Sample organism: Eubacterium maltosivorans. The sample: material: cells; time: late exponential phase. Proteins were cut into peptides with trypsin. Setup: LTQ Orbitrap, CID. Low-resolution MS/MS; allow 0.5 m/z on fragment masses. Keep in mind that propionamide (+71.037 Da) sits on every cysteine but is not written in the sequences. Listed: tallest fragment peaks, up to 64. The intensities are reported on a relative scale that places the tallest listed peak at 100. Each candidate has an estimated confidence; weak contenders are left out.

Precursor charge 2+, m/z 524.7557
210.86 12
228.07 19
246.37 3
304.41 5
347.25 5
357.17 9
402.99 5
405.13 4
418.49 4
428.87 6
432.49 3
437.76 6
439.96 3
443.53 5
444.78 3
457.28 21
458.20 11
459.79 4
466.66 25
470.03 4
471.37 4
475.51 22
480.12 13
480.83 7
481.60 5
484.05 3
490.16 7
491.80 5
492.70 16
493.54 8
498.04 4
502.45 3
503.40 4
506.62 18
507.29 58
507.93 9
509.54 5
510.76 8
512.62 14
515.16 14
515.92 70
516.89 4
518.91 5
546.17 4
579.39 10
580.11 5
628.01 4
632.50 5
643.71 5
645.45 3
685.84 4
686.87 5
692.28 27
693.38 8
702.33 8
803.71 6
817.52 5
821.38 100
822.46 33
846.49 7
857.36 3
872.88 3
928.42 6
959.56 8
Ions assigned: y4 = 579.39 | y5 +I = 692.28 | y6 +E = 821.38 | y7 2+ +Q = 475.51 | b2 +VQ = 228.07 | b3 +E = 357.17 | b7-NH3 = 857.36 | precursor-H2O 2+ = 515.92 | y5 iso1 = 693.38 | y6 iso1 = 822.46
Shortlist:
- VQEIM(+15.99)QER, confident, 99%
Error: -4.8 ppm
Bond coverage: 4 of 7
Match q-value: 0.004
Protein: HDIG domain-containing protein (CPZ25_017675, A0A4V1GMF2)
Position in protein: 70-77
Protein's organism: Eubacterium maltosivorans
Stretches of unproven order: M5-R8